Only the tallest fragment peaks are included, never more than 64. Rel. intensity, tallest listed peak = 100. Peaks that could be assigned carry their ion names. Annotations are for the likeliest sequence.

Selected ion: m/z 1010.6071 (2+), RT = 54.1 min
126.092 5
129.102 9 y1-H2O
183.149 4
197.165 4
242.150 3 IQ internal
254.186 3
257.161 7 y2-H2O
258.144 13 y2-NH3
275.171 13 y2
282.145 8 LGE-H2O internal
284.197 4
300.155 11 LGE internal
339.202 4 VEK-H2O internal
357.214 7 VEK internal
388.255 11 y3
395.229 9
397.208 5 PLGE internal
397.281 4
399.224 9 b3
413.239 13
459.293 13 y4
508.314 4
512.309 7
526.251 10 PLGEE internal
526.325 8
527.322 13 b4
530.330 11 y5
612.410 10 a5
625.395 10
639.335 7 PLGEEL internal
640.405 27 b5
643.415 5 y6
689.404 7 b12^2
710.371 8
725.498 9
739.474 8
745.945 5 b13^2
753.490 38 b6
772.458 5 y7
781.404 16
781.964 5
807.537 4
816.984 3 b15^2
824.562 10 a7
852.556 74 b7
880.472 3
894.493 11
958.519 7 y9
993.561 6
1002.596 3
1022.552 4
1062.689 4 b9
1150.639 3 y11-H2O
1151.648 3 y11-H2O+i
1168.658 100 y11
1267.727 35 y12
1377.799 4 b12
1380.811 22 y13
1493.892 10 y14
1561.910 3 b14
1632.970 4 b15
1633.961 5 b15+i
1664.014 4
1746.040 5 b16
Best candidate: (+42.01)-KVEKLIVPLGEELAAIQK (likely); KVEK(+42.01)LIVPLGEELAAIQK (unlikely)
Too few site-determining ions to place the modification firmly.
Source protein: Fanconi anemia group M protein (FANCM, Q8IYD8)
Organism: Homo sapiens
Precursor neutral mass: 2019.200 Da

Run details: Sample source (organism): Homo sapiens. Peptides were generated by digestion with trypsin. For these spectra the fragmentation method was HCD.